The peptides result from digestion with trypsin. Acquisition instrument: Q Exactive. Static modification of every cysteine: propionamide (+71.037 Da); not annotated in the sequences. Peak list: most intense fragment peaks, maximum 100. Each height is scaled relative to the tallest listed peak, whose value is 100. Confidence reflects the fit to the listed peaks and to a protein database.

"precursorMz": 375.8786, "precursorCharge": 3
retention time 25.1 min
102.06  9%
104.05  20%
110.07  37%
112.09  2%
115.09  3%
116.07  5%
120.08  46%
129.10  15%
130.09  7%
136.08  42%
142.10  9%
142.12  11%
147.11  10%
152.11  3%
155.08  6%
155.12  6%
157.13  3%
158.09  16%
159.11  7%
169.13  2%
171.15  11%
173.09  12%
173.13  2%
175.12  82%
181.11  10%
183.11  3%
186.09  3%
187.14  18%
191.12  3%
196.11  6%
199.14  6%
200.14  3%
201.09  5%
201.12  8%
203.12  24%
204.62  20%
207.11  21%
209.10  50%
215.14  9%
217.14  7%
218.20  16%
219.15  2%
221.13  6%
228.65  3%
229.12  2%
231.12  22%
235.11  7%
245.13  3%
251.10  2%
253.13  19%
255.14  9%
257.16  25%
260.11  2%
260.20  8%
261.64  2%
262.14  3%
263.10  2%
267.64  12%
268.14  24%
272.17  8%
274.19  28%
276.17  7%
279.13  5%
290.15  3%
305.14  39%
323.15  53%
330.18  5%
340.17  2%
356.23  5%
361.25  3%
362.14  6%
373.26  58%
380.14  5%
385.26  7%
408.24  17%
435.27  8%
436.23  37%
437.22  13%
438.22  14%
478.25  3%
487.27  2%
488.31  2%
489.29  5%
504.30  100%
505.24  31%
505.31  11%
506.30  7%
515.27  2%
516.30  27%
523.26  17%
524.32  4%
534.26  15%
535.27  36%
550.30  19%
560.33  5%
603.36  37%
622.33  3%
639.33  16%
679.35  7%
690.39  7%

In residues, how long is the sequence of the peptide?
Peptide length = 10 residues.

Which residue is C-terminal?
Arginine, symbol R.

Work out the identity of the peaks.
y1 +R = 175.12, y2 +V = 274.19, y3 +V = 373.26, y4 +M = 504.30, y5 +V = 603.36, y6 +S = 690.39, b2 +HA = 209.10, b3 +N = 323.15, b4 +I = 436.23, b5 +S = 523.26, b5(2+) = 262.14, b6 +V = 622.33, y1-NH3 = 158.09, y2-NH3 = 257.16, y3-NH3 = 356.23, y4-NH3 = 487.27, b3-H2O = 305.14, b5-H2O(2+) = 253.13, a2 = 181.11, a4 = 408.24, int VV-CO = 171.15, int IS-CO = 173.13, int IS-H2O = 183.11, int AN = 186.09, int VV = 199.14, int IS = 201.12, int VM-CO = 203.12, int VM = 231.12, int VMV = 330.18, imm(M) = 104.05, imm(H) = 110.07, imm(R-NH3) = 112.09

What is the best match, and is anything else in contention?
HANISVMVVR
Estimated confidence: near certain, 99%